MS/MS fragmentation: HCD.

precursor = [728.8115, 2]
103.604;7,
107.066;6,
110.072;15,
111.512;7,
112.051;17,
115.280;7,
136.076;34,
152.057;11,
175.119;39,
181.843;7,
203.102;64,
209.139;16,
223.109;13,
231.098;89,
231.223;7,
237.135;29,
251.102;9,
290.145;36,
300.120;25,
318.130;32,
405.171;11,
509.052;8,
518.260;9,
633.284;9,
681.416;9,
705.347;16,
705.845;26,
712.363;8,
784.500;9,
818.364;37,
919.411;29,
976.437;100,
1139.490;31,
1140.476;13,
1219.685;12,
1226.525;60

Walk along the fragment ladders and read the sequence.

Converting the precursor at m/z 728.8115 (2+) to neutral mass gives 1455.608 Da.

y series | from C-terminus | start H2O + H+ (19.018):
y1 175.119: +156.101 = R
y2 290.145: +115.026 = D
y3 405.171: +115.026 = D
y4 518.260: +113.089 = L/I
y5 633.284: +115.024 = D
y7 818.364: +185.080 = a gap consistent with A + N, or G + Q
y8 919.411: +101.047 = T
y9 976.437: +57.026 = G
y10 1139.490: +163.053 = Y
y11 1226.525: +87.035 = S
From the end of the y ladder to the whole peptide (MH+): 230.09 = a gap consistent with E + T, or M + V

The b-ion series, read from the N-terminus, with a start of 1.007 (one proton):
b2 231.098: +230.091 = a gap consistent with E + T, or M + V
b3 318.130: +87.032 = S

These singly charged ions give only part of the sequence: [230.091 Da]SYGT[185.080 Da]DLDDR. Each L may be isoleucine.

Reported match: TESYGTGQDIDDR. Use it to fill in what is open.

- TE: calculated 230.090, observed 230.091
- GQ: calculated 185.080, observed 185.080
Whole peptide: calculated 1455.611 Da, measured 1455.608.

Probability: 99%
Fragment matches:
136.08 imm. Y
175.12 y1+
203.10 a2+
223.11 internal SY-CO
231.10 b2+
251.10 internal SY
290.15 y2+
300.12 b3-H2O+
318.13 b3+
405.17 y3+
518.26 y4+
633.28 y5+
818.36 y7+
919.41 y8+
976.44 y9+
1139.49 y10+
1226.53 y11+